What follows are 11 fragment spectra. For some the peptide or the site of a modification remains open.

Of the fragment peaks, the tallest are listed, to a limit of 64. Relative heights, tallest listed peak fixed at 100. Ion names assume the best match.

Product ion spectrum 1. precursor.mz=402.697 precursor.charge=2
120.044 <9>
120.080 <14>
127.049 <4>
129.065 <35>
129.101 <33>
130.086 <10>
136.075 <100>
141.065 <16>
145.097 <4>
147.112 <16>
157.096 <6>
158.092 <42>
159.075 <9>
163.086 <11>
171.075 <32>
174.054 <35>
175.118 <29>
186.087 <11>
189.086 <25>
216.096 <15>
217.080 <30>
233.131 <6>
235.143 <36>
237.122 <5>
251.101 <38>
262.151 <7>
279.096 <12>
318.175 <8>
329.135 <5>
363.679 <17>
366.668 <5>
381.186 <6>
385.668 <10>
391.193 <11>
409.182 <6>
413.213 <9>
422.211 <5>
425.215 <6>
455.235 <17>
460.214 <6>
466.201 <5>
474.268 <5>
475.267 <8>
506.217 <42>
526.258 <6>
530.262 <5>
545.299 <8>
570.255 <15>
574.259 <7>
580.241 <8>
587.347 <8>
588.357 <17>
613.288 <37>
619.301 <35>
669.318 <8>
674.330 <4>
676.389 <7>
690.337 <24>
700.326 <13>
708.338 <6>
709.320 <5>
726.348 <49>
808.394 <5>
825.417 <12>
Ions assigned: no assignments
Peptide candidates: unknown
Neutral mass: 803.379 Da

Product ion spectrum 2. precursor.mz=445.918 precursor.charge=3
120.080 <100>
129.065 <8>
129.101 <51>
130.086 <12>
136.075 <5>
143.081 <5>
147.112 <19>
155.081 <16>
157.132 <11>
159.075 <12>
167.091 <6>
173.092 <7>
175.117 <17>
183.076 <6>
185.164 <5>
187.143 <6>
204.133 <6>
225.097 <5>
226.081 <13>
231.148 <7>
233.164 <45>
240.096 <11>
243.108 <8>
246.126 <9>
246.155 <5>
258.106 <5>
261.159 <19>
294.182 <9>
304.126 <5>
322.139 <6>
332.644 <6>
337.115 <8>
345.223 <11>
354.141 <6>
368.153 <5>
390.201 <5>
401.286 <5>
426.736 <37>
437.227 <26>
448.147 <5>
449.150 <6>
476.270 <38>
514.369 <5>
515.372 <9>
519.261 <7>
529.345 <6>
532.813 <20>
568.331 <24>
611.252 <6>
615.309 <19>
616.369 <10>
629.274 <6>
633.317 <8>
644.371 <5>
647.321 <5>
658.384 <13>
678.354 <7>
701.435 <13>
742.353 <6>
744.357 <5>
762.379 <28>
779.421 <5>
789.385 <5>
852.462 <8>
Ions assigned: no assignments
Peptide candidates: not identified
Neutral mass: 1334.732 Da

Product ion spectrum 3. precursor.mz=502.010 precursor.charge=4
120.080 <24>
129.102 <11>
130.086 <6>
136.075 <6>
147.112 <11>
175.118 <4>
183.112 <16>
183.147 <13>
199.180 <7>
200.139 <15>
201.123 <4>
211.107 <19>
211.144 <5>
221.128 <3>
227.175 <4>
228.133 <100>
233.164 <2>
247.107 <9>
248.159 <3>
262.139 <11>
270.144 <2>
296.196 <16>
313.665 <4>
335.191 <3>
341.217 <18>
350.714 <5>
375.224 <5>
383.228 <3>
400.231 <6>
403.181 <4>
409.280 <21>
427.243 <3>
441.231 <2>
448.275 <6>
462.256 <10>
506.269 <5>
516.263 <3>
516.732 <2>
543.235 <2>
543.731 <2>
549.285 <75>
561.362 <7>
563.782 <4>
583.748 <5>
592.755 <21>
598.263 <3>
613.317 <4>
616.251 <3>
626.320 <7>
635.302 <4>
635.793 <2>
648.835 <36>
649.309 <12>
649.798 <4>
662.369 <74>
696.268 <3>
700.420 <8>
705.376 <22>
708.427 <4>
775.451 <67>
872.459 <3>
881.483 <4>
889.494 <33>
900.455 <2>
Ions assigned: y1+ 147.11 | y2+ 248.16 | y3+ 335.19 | y4+ 448.28 | y5+ 561.36 | y6+ 708.43 | b10++ 592.76 | y1-H2O+ 129.10 | y1-NH3+ 130.09 | b10-H2O++ 583.75 | a2+ 221.13 | imm(F) 120.08
Peptide candidates:
1. TFNDHRDPSNIFLLSTK [strong]
Theoretical neutral mass: 2004.0065 Da
Bond coverage: 7 of 16
Protein: DNA repair and recombination protein RAD54-like (rad-54.b, Q9U2S8)
Neutral mass: 2004.011 Da

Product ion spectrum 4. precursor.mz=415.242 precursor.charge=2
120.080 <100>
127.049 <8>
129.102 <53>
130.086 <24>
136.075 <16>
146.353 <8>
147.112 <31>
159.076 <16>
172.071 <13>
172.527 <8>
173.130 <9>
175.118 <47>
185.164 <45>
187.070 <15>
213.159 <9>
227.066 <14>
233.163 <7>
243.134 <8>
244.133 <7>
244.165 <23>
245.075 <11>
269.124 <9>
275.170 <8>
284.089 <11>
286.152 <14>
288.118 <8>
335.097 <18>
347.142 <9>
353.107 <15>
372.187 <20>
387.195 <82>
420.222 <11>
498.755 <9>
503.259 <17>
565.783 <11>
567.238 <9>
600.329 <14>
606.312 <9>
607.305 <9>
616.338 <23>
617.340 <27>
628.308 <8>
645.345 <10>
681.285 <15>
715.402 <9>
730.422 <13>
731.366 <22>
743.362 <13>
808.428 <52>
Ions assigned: no assignments
Peptide candidates: no reliable match
Neutral mass: 828.469 Da

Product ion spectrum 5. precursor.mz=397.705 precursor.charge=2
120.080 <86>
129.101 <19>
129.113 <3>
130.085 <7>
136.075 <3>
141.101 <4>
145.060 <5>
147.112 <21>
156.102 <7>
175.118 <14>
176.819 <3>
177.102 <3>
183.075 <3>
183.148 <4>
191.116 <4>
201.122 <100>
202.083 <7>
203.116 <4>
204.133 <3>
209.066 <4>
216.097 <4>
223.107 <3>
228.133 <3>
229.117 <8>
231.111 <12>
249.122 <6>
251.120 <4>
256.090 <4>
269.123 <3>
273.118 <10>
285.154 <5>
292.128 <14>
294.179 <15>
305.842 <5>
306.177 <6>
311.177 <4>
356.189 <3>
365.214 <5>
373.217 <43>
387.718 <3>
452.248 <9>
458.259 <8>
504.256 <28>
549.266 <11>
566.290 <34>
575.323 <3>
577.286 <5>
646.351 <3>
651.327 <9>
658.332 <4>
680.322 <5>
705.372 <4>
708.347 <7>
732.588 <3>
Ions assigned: y1+ 147.11 | y2+ 294.18 | y3+ 365.21 | y4+ 452.25 | y5+ 566.29 | b2+ 229.12 | y1-H2O+ 129.10 | y1-NH3+ 130.09 | y5-NH3+ 549.27 | a2+ 201.12 | int(NS) 202.08 | int(IN) 228.13 | int(NSA) 273.12 | imm(F) 120.08
Peptide candidates:
1. DINSAFK [strong]
Theoretical neutral mass: 793.3970 Da
Bond coverage: 5 of 6
Protein: Helix-loop-helix protein hlh-2 (hlh-2, G5EEG9)
Neutral mass: 793.395 Da

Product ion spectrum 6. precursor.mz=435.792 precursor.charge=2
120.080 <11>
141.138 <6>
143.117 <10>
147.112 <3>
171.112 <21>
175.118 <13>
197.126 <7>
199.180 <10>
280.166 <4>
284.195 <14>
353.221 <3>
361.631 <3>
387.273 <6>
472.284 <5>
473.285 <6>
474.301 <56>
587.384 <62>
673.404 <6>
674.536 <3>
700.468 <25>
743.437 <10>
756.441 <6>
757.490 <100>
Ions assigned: y1+ 175.12 | y3+ 387.27 | y4+ 474.30 | y5+ 587.38 | y6+ 700.47 | y7+ 757.49 | b2+ 171.11 | b3+ 284.20 | a2+ 143.12
Peptide candidates:
1. IGLLSLVR [very strong]
Theoretical neutral mass: 869.5698 Da
Bond coverage: 6 of 7
Protein: Protein let-418 (let-418, G5EBZ4)
Neutral mass: 869.569 Da

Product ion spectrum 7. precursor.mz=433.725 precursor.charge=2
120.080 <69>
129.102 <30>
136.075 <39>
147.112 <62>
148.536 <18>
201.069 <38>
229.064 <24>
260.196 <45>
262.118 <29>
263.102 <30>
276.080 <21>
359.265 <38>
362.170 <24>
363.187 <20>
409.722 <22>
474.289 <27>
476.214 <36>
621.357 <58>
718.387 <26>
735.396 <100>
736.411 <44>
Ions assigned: y1+ 147.11 | y2+ 260.20 | y3+ 359.27 | y4+ 474.29 | y5+ 621.36 | y6+ 735.40 | y1-H2O+ 129.10 | b2-NH3+ 229.06 | int(NF) 262.12 | int(FD) 263.10 | int(FDV) 362.17 | int(NFDV) 476.21 | imm(F) 120.08
Peptide candidates:
1. MNFDVLK [very strong]
Theoretical neutral mass: 865.4368 Da
Bond coverage: 6 of 6
Protein: BTB domain-containing protein (C25A11.2, Q18140)
Neutral mass: 865.435 Da

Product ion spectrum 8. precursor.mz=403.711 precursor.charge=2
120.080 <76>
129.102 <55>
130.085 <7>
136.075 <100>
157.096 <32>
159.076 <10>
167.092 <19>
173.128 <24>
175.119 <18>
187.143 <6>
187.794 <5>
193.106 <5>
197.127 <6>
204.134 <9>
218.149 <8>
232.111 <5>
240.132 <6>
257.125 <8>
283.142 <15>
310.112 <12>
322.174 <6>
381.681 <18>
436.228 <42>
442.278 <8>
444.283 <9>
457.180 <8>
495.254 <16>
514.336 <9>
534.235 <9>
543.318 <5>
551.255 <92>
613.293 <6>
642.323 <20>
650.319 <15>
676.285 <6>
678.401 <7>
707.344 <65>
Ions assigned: no assignments
Peptide candidates: not identified
Neutral mass: 805.407 Da

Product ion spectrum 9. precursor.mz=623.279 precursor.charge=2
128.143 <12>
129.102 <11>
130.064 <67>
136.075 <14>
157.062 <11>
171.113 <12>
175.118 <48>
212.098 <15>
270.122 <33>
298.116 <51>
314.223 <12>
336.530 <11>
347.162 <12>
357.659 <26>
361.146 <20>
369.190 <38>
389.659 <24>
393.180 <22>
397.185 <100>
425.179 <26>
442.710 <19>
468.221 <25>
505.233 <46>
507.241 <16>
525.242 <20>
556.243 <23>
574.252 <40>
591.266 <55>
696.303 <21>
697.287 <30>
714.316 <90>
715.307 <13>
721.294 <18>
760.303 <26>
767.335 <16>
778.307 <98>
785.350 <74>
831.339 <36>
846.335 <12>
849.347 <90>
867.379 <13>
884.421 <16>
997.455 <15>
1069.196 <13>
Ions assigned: no assignments
Peptide candidates: no confident match
Neutral mass: 1244.543 Da

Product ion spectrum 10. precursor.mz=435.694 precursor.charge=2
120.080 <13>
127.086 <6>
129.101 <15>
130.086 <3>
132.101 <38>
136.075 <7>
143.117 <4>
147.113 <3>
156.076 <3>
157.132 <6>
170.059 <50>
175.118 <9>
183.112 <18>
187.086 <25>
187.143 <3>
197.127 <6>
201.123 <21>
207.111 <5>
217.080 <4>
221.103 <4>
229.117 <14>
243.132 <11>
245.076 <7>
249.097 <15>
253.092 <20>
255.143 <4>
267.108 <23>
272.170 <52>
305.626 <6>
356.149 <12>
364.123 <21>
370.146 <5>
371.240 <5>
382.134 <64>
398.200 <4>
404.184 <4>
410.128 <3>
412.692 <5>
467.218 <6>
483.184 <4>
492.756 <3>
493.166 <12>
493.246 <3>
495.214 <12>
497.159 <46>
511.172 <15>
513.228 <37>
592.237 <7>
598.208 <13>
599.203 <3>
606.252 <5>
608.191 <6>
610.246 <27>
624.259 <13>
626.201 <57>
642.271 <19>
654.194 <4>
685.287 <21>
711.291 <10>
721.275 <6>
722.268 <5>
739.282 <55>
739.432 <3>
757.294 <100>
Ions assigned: y1+ 132.10 | y4+ 513.23 | y5+ 642.27 | y6+ 757.29 | b2+ 229.12 | b4+ 495.21 | b5+ 610.25 | b5++ 305.63 | b6+ 739.28 | b6++ 370.15 | y2-H2O+ 243.13 | y5-H2O+ 624.26 | b5-H2O+ 592.24 | b6-H2O+ 721.28 | a2+ 201.12 | a6+ 711.29 | int(DEH-H2O) 364.12 | int(DEH) 382.13 | int(DEHD) 497.16 | int(EHDE) 511.17
Peptide candidates:
1. LDEHDEL [strong]
Theoretical neutral mass: 869.3767 Da
Bond coverage: 6 of 6
Neutral mass: 869.373 Da

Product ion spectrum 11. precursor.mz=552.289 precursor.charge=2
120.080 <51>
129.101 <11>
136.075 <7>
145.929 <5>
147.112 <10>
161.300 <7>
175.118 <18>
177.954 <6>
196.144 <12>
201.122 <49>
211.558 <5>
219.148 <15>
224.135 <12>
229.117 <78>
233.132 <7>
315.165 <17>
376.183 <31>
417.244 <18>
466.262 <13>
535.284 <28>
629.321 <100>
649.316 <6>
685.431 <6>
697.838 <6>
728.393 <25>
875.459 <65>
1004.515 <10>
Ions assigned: y1+ 175.12 | y3+ 417.24 | y5+ 629.32 | y5++ 315.17 | y6+ 728.39 | y7+ 875.46 | b2+ 229.12 | b3+ 376.18 | a2+ 201.12 | imm(F) 120.08
Peptide candidates:
1. VEFVPDLER [strong]
Theoretical neutral mass: 1102.5659 Da
Bond coverage: 5 of 8
Neutral mass: 1102.563 Da

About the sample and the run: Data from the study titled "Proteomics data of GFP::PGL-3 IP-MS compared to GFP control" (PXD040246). The analysed material came from Caenorhabditis elegans. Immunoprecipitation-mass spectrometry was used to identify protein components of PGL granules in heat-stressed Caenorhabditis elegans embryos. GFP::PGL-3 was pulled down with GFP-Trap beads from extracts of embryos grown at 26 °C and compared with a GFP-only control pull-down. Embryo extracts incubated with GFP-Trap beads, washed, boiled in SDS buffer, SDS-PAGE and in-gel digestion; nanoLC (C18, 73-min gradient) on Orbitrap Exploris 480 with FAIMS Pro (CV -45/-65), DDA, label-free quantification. Sample details: material: embryos; treatment: heat stress (26 °C); extract: GFP-Trap immunoprecipitation. The peptides come from proteins digested with trypsin. Fragmentation by HCD; spectra measured on Orbitrap Exploris 480.